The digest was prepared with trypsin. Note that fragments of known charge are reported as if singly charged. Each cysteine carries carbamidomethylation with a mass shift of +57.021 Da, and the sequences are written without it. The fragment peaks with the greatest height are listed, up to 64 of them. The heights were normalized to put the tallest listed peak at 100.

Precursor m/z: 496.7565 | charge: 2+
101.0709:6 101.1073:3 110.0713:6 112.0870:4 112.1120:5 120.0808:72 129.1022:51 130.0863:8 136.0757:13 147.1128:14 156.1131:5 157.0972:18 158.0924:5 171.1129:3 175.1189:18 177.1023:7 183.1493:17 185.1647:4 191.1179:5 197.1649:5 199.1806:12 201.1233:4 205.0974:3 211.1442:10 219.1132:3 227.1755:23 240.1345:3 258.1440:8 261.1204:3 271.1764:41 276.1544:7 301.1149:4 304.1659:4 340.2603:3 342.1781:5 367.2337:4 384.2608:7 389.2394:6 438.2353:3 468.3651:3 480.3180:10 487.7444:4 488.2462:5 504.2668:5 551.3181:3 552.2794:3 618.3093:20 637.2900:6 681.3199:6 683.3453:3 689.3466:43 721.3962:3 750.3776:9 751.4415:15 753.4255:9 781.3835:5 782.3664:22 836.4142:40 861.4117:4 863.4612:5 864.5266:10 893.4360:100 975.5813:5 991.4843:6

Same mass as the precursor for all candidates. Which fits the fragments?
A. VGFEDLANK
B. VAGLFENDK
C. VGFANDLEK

Answer: C, VGFANDLEK. Matched fragment ions of the b and y series: 6 for A, 3 for B and 10 for C.

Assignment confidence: confident
Ion assignments:
- y8, 893.4360
- immonium F, 120.0808
- a2, 129.1022
- y6, 689.3466
- y7, 836.4142
- y5, 618.3093
- b2, 157.0972
- y1, 147.1128
- y1-NH3, 130.0863
- y2-H2O, 258.1440
- y2, 276.1544
- GF-CO internal, 177.1023
- y3, 389.2394
- FA-CO internal, 191.1179
- parent-NH3²⁺, 488.2462
- y4, 504.2668
- b3, 304.1659
- AND internal, 301.1149
- GF internal, 205.0974
- immonium K, 101.1073
- FA internal, 219.1132